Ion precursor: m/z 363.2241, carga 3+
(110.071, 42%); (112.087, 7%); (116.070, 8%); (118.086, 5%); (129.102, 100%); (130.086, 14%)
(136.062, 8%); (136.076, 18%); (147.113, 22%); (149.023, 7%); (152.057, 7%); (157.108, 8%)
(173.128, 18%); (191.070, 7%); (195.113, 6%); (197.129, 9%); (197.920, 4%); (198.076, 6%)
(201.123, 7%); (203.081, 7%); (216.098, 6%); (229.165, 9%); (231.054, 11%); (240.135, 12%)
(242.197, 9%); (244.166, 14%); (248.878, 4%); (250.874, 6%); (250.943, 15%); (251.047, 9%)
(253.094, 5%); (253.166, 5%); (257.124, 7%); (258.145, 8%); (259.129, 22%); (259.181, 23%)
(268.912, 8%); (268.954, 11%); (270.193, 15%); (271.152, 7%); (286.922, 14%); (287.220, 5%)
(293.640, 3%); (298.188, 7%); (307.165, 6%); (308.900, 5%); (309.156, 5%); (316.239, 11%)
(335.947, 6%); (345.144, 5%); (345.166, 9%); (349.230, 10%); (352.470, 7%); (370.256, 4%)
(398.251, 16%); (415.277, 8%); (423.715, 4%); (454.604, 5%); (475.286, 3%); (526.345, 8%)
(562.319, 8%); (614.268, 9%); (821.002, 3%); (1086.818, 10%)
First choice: RIQKSISQK
Reliability: almost certain
Calculated mass: 1086.6509 Da | Error: -0.4 ppm | Intensity explained: 33% | Backbone bonds with an ion: 5 of 8 | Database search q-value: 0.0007 | Source protein: Histone deacetylase complex subunit SAP30 (SAP30, O75446) | Location: 88-96 | Precursor neutral mass: 1086.650 Da
Assigned peaks: {"y1": 147.113, "y4": 475.286, "y5": 562.319, "b2": 270.193, "b3": 398.251, "b4": 526.345, "y1-H2O": 129.102, "y1-NH3": 130.086, "y2-NH3": 258.145, "b2-NH3": 253.166, "b5-H2O²⁺": 298.188, "a2": 242.197, "a3": 370.256, "Imm-R-NH3": 112.087}

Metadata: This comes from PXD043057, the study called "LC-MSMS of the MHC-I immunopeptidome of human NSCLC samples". The analysed material came from Homo sapiens. Experimental condition: material: lung tumor tissue; clinical group: non-small cell lung carcinoma; extract: MHC class I immunoprecipitation (W6/32), eluted peptides. These peptides were analyzed without prior protease digestion. The instrument was orbitrap.